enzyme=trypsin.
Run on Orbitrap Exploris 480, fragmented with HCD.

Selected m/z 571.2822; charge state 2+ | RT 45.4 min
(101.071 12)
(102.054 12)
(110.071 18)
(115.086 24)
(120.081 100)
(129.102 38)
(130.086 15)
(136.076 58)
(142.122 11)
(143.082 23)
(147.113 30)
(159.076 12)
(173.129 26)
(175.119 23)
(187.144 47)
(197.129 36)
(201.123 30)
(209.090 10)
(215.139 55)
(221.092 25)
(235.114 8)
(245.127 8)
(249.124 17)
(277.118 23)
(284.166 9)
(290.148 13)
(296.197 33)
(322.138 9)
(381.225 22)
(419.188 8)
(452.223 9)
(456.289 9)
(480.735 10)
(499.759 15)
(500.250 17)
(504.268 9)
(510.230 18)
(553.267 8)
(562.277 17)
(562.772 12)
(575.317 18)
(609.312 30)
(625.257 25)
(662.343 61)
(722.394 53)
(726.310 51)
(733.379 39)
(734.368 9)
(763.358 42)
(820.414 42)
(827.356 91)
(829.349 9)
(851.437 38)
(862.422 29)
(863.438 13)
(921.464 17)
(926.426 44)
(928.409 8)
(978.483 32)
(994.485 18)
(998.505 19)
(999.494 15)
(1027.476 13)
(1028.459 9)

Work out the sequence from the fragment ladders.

The precursor is at m/z 571.2822, its charge is 2+, and its neutral mass is 1140.550 Da.

The y ions, taken from the C-terminus, build up from water plus a proton (19.018):
y1 175.119: +156.101 = R
y ion 504.268: +329.149 = an unassigned stretch
y ion 575.317: +71.049 = A
y ion 662.343: +87.026 = S
y ion 733.379: +71.036 = A
y ion 820.414: +87.035 = S
y ion 921.464: +101.050 = T
y ion 978.483: +57.019 = G
Delta mass, final y ion to intact peptide (MH+): 163.07 = Y

Beginning at a proton (1.007), read the b ions from the N-terminus:
b2 221.092: +220.085 = a gap that fits G + Y (order open)
b3 322.138: +101.046 = T

Putting the steps together: YGTSASA[329.149 Da]R. This is not a full sequence.

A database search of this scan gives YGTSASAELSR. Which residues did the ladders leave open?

- ELS: calculated 329.159, observed 329.149
Peptide mass: 1140.541 Da (calculated).

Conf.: 0.90
Other candidates: LTVTTDSM(+15.99)TR via the M+1 peak, 0.05
Assignments (top candidate): E immonium = 102.054, Y immonium = 136.076, y_1 = 175.119, b_2 = 221.092, y_2-NH3 = 245.127, b_3 = 322.138, y_9-H2O^2 = 452.223, y_10-H2O^2 = 480.735, y_4 = 504.268, precursor-H2O^2 = 562.277, precursor-NH3^2 = 562.772, y_5 = 575.317, y_6 = 662.343, y_7 = 733.379, y_8 = 820.414, y_9 = 921.464, y_10 = 978.483
Apparently also in the isolation window: AAFELNNPHK (2+), giving b_2 = 143.082, y_1 = 147.113, b_3 = 290.148, y_3 = 381.225, y_5 = 609.312, y_6 = 722.394, y_7 = 851.437, y_8 = 998.505